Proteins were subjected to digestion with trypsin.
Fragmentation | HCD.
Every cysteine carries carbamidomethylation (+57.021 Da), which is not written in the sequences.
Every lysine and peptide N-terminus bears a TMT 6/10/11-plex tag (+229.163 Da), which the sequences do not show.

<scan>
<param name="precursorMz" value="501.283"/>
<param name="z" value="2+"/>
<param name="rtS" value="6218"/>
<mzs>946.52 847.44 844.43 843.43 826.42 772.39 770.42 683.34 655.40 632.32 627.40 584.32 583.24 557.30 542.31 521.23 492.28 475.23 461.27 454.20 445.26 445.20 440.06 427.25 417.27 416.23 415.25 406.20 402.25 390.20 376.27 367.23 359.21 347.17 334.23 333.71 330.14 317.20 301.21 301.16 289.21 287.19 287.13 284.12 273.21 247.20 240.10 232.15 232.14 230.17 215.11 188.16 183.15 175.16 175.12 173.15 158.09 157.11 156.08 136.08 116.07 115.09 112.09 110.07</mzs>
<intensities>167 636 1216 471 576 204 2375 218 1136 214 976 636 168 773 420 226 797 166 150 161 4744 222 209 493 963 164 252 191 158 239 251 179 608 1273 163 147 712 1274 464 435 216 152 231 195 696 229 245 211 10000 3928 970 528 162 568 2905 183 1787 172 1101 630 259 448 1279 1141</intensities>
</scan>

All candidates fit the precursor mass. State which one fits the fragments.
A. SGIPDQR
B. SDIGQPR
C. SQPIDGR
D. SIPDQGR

C = SQPIDGR. The b and y ions that match come to 2 for A, 2 for B, 9 for C and 5 for D.

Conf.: almost certain, 99%
Peaks accounted for: 112.09 immonium R-NH3; 157.11 y1-H2O; 158.09 y1-NH3; 175.12 y1; 215.11 y2-NH3; 230.17 tag ion; 232.14 y2; 289.21 a1; 317.20 b1; 330.14 y3-NH3; 347.17 y3; 417.27 a2; 427.25 b2-H2O; 445.26 b2; 492.28 precursor-H2O 2+; 542.31 b3; 557.30 y5; 627.40 a4; 655.40 b4; 770.42 b5